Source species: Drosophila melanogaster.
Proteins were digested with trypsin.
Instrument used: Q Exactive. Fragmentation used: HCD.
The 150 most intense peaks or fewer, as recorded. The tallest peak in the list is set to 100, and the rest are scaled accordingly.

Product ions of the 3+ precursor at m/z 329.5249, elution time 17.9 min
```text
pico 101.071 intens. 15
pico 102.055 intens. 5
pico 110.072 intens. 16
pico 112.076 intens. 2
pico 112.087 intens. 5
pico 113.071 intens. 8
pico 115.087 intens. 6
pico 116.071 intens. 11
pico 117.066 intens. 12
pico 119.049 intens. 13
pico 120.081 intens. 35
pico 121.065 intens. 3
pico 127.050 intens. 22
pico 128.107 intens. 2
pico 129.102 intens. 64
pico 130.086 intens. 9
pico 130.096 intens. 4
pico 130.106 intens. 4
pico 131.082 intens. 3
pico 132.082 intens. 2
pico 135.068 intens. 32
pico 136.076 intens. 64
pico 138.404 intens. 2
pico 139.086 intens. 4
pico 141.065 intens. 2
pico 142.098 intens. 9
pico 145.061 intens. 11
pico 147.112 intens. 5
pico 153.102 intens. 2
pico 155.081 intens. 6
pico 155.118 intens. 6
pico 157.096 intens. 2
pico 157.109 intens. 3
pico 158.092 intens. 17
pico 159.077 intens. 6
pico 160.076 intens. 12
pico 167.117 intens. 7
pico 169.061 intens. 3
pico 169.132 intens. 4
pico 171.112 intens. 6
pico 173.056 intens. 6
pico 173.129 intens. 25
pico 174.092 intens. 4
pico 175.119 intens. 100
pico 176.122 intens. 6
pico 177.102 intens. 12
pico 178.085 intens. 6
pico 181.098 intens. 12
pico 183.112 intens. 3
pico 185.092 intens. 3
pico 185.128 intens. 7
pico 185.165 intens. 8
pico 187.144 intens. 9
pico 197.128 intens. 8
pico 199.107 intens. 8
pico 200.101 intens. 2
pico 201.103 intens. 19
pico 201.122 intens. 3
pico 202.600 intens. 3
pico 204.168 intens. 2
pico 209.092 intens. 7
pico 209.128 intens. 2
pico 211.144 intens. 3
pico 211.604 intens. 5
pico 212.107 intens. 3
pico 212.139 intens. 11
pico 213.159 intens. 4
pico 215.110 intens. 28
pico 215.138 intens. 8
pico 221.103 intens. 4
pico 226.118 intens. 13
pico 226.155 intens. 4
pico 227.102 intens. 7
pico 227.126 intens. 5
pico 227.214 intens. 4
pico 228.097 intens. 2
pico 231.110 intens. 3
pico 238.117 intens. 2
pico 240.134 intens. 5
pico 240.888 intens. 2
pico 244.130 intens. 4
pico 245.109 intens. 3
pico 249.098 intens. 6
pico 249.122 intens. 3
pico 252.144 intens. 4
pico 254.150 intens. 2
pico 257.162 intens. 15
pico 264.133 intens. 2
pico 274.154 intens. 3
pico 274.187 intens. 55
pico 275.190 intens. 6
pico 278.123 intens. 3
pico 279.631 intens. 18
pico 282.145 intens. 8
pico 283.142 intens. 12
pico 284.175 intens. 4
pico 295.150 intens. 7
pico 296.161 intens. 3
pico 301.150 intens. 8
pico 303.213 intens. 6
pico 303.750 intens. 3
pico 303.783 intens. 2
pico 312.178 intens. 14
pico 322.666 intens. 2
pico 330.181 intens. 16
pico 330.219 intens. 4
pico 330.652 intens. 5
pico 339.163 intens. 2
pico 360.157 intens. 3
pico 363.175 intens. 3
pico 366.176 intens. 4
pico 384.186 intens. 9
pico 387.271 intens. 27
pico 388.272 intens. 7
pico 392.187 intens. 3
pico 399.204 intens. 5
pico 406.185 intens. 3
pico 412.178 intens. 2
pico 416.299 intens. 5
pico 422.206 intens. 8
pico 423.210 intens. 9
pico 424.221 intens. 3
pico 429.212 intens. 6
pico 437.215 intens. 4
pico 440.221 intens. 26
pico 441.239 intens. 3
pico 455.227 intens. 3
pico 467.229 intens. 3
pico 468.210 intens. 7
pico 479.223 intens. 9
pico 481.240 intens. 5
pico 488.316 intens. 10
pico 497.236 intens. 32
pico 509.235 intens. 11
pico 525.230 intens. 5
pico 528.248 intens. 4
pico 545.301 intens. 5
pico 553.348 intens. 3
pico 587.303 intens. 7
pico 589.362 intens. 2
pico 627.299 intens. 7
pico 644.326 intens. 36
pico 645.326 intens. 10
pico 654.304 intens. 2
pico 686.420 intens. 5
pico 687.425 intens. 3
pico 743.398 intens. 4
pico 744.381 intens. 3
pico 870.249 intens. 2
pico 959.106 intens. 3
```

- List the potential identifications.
  * GDKPTTIVR | 99%

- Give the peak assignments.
  112.087 [immonium R-NH3], 145.061 [a2], 157.109 [y1-H2O], 158.092 [y1-NH3], 173.056 [b2], 175.119 [y1], 176.122 [y1 iso1], 257.162 [y2-NH3], 274.187 [y2], 275.190 [y2 iso1], 283.142 [b3-H2O], 301.150 [b3], 387.271 [y3], 388.272 [y3 iso1], 481.240 [b5-H2O], 488.316 [y4], 589.362 [y5], 686.420 [y6], 687.425 [y6 iso1]

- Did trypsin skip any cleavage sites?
  None were missed.

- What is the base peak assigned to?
  The peak at m/z 175.119 belongs to y1, i.e. the last residue (R), charge 1+.